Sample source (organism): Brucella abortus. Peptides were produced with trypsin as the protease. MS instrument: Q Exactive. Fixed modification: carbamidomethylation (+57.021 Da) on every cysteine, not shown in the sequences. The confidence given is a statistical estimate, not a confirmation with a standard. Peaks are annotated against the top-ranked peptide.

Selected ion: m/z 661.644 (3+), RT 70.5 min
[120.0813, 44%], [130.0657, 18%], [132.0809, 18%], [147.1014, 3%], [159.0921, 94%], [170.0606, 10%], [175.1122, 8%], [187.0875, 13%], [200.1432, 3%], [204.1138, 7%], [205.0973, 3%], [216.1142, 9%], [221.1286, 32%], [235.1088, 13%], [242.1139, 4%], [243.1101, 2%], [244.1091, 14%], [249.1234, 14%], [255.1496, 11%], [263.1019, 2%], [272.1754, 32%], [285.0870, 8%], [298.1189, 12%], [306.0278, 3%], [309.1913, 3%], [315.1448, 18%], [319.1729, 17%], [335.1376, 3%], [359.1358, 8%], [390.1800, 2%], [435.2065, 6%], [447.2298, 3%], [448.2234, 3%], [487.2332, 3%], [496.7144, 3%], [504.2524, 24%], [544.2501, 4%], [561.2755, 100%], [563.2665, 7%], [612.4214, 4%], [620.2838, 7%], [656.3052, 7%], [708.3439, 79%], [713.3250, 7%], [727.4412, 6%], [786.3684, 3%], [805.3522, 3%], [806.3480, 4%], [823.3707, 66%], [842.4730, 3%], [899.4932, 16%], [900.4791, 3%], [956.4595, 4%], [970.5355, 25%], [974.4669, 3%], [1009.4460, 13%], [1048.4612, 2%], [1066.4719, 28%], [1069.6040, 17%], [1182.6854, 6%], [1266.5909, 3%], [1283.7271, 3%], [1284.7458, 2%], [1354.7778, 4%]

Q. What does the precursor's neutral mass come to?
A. The expression (m/z − 1.00728) × 3 evaluates to 1981.910 Da.

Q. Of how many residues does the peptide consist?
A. Length: 18 residues.

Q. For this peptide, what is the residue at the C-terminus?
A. Arginine (R)

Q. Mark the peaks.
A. 319.1729 -> y3, 447.2298 -> y4, 504.2524 -> y5, 561.2755 -> y6, 708.3439 -> y7, 823.3707 -> y8, 1009.4460 -> y9, 1066.4719 -> y10, 1266.5909 -> y12, 249.1234 -> b2, 435.2065 -> b3, 563.2665 -> b4, 620.2838 -> b5, 974.4669 -> b9, 487.2332 -> y5-NH3, 544.2501 -> y6-NH3, 805.3522 -> y8-H2O, 806.3480 -> y8-NH3, 496.7144 -> y9-NH3++, 1048.4612 -> y10-H2O, 956.4595 -> b9-H2O, 221.1286 -> a2, 205.0973 -> internal FG, 216.1142 -> internal GW-CO, 235.1088 -> internal DF-CO, 242.1139 -> internal GPS, 243.1101 -> internal GGQ, 244.1091 -> internal GW, 263.1019 -> internal DF, 315.1448 -> internal WQ, 359.1358 -> internal GWD, 390.1800 -> internal FGGQ, 656.3052 -> internal PSLGWD, 120.0813 -> immonium F, 159.0921 -> immonium W

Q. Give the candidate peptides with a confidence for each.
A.
#1 TFWQGPSLGWDFGGQGSR - 0.99
Probable co-eluting peptide: WIGATVATLVAGDDVLKPR, 3+, precursor 661.37. Ions: 612.4214 -> y5, 842.4730 -> y7, 899.4932 -> y8, 970.5355 -> y9, 1069.6040 -> y10, 1182.6854 -> y11, 1283.7271 -> y12, 1354.7778 -> y13